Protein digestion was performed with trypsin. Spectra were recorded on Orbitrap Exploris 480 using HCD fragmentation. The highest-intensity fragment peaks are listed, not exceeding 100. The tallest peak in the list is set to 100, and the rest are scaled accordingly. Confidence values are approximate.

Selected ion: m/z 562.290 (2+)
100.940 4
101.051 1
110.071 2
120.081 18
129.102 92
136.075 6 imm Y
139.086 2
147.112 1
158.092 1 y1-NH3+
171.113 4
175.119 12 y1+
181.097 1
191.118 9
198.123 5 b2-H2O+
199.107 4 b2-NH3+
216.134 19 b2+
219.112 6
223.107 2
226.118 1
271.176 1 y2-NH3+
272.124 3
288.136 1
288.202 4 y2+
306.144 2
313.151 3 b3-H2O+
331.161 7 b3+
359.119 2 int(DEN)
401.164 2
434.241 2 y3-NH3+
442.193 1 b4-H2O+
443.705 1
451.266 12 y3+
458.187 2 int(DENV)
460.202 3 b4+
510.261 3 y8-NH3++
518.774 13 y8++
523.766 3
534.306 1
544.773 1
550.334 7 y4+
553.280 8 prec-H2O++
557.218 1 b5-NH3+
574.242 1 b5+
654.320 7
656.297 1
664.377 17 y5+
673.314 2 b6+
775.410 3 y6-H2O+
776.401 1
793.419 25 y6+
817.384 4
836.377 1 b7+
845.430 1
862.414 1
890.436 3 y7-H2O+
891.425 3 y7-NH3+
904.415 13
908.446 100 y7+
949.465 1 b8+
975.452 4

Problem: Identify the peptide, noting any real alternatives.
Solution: SKDENVYLR (confidence 99%)